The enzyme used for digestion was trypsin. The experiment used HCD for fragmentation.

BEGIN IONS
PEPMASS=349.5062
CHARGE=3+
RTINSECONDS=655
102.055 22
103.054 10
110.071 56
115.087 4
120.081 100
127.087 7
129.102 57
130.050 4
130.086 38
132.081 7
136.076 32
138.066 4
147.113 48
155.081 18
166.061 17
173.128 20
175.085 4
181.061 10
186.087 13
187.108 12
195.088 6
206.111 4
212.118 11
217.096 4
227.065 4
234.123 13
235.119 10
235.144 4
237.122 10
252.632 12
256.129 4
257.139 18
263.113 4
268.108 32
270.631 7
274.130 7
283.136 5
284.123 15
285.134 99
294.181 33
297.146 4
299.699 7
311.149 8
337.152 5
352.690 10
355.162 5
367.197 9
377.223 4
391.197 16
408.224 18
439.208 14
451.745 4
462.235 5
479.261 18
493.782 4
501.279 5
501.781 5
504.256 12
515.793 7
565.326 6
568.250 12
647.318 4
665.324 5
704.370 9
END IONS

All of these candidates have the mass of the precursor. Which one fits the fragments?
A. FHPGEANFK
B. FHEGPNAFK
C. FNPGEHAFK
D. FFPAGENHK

FHPGEANFK, listed as A. In terms of matched b and y ions, the counts are 8 for A, 5 for B, 2 for C and 1 for D.

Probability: 99%
Labelled peaks: {"102.055": "imm(E)", "110.071": "imm(H)", "120.081": "imm(F)", "127.087": "internal-PG-28", "129.102": "y(1)-18", "130.086": "y(1)-17", "147.113": "y(1)", "155.081": "internal-PG", "186.087": "internal-AN", "235.119": "internal-HP", "257.139": "a(2)", "284.123": "internal-PGE", "285.134": "b(2)", "294.181": "y(2)", "355.162": "internal-PGEA", "391.197": "y(3)-17", "408.224": "y(3)", "439.208": "b(4)", "462.235": "y(4)-17", "479.261": "y(4)", "568.250": "b(5)", "647.318": "y(6)-18", "665.324": "y(6)"}